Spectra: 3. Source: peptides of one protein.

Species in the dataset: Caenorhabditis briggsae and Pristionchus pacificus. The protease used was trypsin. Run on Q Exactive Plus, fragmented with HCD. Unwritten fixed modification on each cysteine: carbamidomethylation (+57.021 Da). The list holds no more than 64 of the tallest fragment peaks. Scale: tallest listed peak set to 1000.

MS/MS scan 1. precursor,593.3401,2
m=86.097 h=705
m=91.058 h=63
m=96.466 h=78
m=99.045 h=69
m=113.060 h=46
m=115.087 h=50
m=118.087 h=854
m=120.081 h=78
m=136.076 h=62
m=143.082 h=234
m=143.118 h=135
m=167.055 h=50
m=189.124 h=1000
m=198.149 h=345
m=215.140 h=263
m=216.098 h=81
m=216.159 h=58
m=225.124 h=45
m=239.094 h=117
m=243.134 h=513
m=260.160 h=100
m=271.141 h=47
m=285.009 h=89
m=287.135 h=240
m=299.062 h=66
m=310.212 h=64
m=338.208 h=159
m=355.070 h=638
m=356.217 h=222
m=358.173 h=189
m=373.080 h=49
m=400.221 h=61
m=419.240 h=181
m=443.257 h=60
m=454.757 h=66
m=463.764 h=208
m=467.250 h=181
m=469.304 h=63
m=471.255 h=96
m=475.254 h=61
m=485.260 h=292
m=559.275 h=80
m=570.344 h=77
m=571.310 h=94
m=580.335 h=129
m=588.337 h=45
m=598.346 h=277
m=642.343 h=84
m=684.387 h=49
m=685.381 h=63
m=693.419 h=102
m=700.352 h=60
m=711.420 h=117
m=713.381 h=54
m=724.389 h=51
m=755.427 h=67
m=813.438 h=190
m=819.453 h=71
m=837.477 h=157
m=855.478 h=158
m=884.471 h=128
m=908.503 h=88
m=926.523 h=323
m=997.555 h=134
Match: ELIEIISGAAAV
Match confidence: secure, 99%
Runners-up: none
Marked peaks: 118.087 -> y1 +V; 189.124 -> y2 +A; 260.160 -> y3 +A; 475.254 -> y6 +SGA; 588.337 -> y7 +I; 243.134 -> b2 +EL; 356.217 -> b3 +I; 485.260 -> b4 +E; 598.346 -> b5 +I; 711.420 -> b6 +I; 855.478 -> b8 +SG; 926.523 -> b9 +A; 997.555 -> b10 +A; 225.124 -> b2-H2O; 338.208 -> b3-H2O; 467.250 -> b4-H2O; 580.335 -> b5-H2O; 693.419 -> b6-H2O; 837.477 -> b8-H2O; 908.503 -> b9-H2O; 215.140 -> a2; 115.087 -> internal AA-CO; 143.082 -> internal AA; 216.098 -> internal SGA; 271.141 -> internal GAAA; 287.135 -> internal SGAA; 469.304 -> internal LIEI; 86.097 -> immonium L/I

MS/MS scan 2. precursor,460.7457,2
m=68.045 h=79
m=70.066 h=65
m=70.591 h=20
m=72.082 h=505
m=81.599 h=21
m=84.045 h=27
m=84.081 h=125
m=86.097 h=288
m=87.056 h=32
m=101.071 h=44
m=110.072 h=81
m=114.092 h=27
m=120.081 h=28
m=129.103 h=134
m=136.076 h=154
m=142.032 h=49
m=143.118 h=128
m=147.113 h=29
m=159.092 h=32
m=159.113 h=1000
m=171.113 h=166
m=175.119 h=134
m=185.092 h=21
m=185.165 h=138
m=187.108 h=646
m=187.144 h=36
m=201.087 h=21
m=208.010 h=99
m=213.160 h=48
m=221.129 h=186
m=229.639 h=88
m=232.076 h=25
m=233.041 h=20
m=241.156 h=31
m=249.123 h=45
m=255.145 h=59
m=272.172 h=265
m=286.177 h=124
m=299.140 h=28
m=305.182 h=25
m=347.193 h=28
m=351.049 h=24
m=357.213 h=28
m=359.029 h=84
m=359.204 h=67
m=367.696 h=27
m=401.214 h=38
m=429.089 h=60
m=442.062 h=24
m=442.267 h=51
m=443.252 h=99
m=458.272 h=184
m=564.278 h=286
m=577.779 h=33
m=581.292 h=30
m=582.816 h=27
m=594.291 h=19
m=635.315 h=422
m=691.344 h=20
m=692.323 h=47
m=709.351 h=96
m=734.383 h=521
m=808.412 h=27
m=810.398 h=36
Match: SVVAYEPR
Match confidence: secure, 99%
Runners-up: none
Marked peaks: 175.119 -> y1 +R; 272.172 -> y2 +P; 401.214 -> y3 +E; 564.278 -> y4 +Y; 635.315 -> y5 +A; 734.383 -> y6 +V; 367.696 -> y6++; 187.108 -> b2 +SV; 286.177 -> b3 +V; 357.213 -> b4 +A; 255.145 -> y2-NH3; 159.113 -> a2; 143.118 -> internal VA-CO; 171.113 -> internal VA; 70.066 -> immonium P; 72.082 -> immonium V; 84.045 -> immonium E-H2O; 136.076 -> immonium Y

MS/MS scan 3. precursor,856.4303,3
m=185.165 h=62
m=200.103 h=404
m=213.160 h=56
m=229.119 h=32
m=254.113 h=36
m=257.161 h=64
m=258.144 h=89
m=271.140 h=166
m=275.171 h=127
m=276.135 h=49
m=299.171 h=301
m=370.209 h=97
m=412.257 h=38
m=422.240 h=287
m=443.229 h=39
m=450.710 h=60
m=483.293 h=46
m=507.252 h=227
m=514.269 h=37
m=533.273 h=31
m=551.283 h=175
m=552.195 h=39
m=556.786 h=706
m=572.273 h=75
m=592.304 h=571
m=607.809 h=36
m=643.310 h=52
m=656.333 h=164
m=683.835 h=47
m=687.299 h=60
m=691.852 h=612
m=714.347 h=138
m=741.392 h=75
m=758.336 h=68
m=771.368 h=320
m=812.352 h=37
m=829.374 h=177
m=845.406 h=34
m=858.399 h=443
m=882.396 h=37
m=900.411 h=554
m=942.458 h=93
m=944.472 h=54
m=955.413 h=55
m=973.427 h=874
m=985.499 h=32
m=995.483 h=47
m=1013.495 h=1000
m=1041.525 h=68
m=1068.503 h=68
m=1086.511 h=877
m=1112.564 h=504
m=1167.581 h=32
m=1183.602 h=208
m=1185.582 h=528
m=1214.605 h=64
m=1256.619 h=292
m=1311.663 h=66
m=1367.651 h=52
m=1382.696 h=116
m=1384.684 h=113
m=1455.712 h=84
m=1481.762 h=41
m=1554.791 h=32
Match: APPTFEDAAIVAQAVLDSGYEFQK
Match confidence: probable, 95%
Runners-up: none
Marked peaks: 275.171 -> y2 +QK; 422.240 -> y3 +F; 551.283 -> y4 +E; 714.347 -> y5 +Y; 771.368 -> y6 +G; 858.399 -> y7 +S; 973.427 -> y8 +D; 1086.511 -> y9 +L; 1185.582 -> y10 +V; 1256.619 -> y11 +A; 1384.684 -> y12 +Q; 1455.712 -> y13 +A; 1554.791 -> y14 +V; 514.269 -> b5; 643.310 -> b6 +E; 758.336 -> b7 +D; 829.374 -> b8 +A; 900.411 -> b9 +A; 1013.495 -> b10 +I; 1112.564 -> b11 +V; 1183.602 -> b12 +A; 1311.663 -> b13 +Q; 1382.696 -> b14 +A; 1481.762 -> b15 +V; 257.161 -> y2-H2O; 258.144 -> y2-NH3; 533.273 -> y4-H2O; 955.413 -> y8-H2O; 1068.503 -> y9-H2O; 1367.651 -> y12-NH3; 683.835 -> y12-H2O++; 882.396 -> b9-H2O; 995.483 -> b10-H2O; 985.499 -> a10; 185.165 -> internal IV-CO; 200.103 -> internal AQ; 213.160 -> internal IV; 229.119 -> internal LD; 271.140 -> internal AQA; 276.135 -> internal FQ; 299.171 -> internal VAQ; 370.209 -> internal VAQA; 412.257 -> internal IVAQ; 443.229 -> internal PPTF; 572.273 -> internal PPTFE; 687.299 -> internal PPTFED

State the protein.
F-ATPase gamma subunit (WBGene00304829, A0A8R1Z6L0, Pristionchus pacificus).

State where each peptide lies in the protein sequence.
APPTFEDAAIVAQAVLDSGYEFQK (160-183), SVVAYEPR (193-200), ELIEIISGAAAV (287-298).

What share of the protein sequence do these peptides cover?
Coverage: 44 of 298 residues, 15%.